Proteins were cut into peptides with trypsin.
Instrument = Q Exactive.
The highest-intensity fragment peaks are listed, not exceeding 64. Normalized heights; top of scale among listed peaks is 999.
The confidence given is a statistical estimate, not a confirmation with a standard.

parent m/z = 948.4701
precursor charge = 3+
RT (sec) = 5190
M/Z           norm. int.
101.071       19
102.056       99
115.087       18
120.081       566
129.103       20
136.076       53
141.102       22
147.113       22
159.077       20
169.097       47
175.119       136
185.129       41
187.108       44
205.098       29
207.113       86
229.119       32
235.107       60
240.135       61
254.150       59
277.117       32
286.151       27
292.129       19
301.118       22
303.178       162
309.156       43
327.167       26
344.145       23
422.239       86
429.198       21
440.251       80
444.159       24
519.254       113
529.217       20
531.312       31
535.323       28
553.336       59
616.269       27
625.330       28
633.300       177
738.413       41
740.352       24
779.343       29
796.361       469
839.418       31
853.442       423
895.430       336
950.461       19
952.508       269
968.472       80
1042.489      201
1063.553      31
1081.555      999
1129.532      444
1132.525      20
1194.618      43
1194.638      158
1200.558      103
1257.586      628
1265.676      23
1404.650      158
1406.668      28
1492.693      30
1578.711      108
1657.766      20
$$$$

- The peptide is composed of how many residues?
  It has 27 residues.

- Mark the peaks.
  175.119 [y1 +R], 303.178 [y2 +Q], 519.254 [y4 +SE], 633.300 [y5 +N], 796.361 [y6 +Y], 895.430 [y7 +V], 1042.489 [y8 +F], 1129.532 [y9 +S], 1200.558 [y10 +A], 1257.586 [y11 +G], 1404.650 [y12 +F], 1578.711 [y14 +SS], 440.251 [b5], 553.336 [b6 +I], 738.413 [b8 +GQ], 853.442 [b9 +D], 952.508 [b10 +V], 1081.555 [b11 +E], 1194.638 [b12 +L], 1265.676 [b13 +A], 286.151 [y2-NH3], 616.269 [y5-NH3], 779.343 [y6-NH3], 422.239 [b5-H2O], 535.323 [b6-H2O], 1063.553 [b11-H2O], 141.102 [internal-PA-CO], 159.077 [internal-AS], 169.097 [internal-PA], 185.129 [internal-LA], 205.098 [internal-FG], 207.113 [internal-SF-CO], 229.119 [internal-VE], 235.107 [internal-SF], 240.135 [internal-PAA], 292.129 [internal-SFG], 327.167 [internal-PAAS], 344.145 [internal-DVE], 101.071 [Q immonium], 102.056 [E immonium], 120.081 [F immonium], 136.076 [Y immonium]

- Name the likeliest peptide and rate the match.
  IPAASIGQDVELASSFGASFVYNSEQR
How sure: secure